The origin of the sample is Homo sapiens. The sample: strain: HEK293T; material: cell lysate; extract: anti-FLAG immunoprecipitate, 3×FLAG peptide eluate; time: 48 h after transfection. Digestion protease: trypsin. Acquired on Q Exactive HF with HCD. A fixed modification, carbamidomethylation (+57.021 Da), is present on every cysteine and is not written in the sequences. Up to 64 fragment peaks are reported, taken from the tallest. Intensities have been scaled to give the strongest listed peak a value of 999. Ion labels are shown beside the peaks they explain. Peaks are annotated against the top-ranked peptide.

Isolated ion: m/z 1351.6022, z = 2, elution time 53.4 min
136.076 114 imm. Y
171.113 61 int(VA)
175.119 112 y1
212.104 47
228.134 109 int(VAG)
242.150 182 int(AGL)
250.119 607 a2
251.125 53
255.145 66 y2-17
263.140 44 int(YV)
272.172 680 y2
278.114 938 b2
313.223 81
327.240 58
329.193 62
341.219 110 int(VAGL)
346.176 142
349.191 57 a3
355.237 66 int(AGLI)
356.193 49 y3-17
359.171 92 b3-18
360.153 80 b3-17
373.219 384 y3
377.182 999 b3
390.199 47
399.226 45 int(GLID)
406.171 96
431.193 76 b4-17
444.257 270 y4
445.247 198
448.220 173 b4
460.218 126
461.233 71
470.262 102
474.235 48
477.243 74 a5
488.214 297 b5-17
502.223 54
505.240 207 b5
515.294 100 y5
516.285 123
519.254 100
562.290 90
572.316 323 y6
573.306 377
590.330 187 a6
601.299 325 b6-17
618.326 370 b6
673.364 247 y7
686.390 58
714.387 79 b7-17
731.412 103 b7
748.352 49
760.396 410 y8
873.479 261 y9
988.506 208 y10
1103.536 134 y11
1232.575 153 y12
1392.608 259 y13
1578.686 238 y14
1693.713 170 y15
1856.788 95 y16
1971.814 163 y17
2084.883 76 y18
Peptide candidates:
1. NYVAGLIDYDWCEDDLSTGAATPR: 99%
Molecular formula: C117H172N30O42S
Precursor mass error: -2.5 ppm
Backbone bonds with an ion: 22 of 23
Protein's organism: Homo sapiens
Observed mass: 2701.190 Da
Order not fixed by the main ion series: N1-Y2